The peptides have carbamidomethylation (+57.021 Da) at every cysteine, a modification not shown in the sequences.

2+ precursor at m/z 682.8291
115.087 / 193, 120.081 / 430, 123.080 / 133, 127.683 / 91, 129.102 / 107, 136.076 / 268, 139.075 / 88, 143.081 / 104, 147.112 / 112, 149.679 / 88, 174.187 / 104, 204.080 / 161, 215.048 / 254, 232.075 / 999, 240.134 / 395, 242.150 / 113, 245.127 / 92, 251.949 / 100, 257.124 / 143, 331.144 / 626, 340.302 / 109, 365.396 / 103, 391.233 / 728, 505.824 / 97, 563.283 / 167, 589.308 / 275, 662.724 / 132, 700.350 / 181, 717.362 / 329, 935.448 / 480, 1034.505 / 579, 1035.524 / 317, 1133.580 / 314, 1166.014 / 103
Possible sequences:
1. ACVVGDTVGDPFK, firm
Chemical formula: C59H93N15O20S
Error: -0.4 ppm
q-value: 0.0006
Explained peaks: y1 at 147.112 | y3 at 391.233 | y5 at 563.283 | y9 at 935.448 | y10 at 1034.505 | y11 at 1133.580 | b2 at 232.075 | b3 at 331.144 | y1-H2O at 129.102 | a2 at 204.080 | internal PF at 245.127 | imm F at 120.081

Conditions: The sample: organism: bacterioplankton community (unclassified bacteria); material: seawater, 0.2-3 µm filter fraction (free-living bacteria); setting: coastal North Sea, 1 m depth, spring phytoplankton bloom; time: sampling day 7; time of day: 9 pm (late); fraction: gel slice 20. Protein cleavage by trypsin. Fragmentation was carried out by HCD, with Q Exactive as the instrument.